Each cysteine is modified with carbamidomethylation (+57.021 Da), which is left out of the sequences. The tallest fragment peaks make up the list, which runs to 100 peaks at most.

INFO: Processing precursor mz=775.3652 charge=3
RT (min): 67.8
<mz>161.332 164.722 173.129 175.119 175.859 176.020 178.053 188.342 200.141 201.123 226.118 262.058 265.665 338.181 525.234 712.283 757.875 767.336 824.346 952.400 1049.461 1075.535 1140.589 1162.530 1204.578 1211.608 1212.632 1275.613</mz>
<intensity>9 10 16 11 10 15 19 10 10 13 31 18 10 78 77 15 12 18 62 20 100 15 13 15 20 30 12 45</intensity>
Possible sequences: {"ISLSM[+15.9949]RELEEAPQGGQEDYR": "90%"}
Chemical formula: C96H154N28O37S | Precursor error: -0.5 ppm | Intensity explained: 73% | Backbone bonds with an ion: 9 of 19 | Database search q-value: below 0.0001 | Residues the ladder does not order: I1-S2, L3-E9, G15-D18
Annotation: 175.119 = y1 | 338.181 = y2 | 767.336 = y6 | 824.346 = y7 | 952.400 = y8 | 1049.461 = y9 | 525.234 = y9++ | 201.123 = b2 | 1075.535 = b9 | 1204.578 = b10 | 1275.613 = b11 | 1140.589 = b10-CH4SO | 173.129 = a2 | 226.118 = internal PQ

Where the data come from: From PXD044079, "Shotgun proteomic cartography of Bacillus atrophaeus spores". The sample is from Bacillus atrophaeus ATCC 9372. Sample details: strain: ATCC 9372; material: spores; extract: SDS-PAGE single band, trypsin digest. The proteins underwent trypsin digestion. The measurements were made on Q Exactive HF.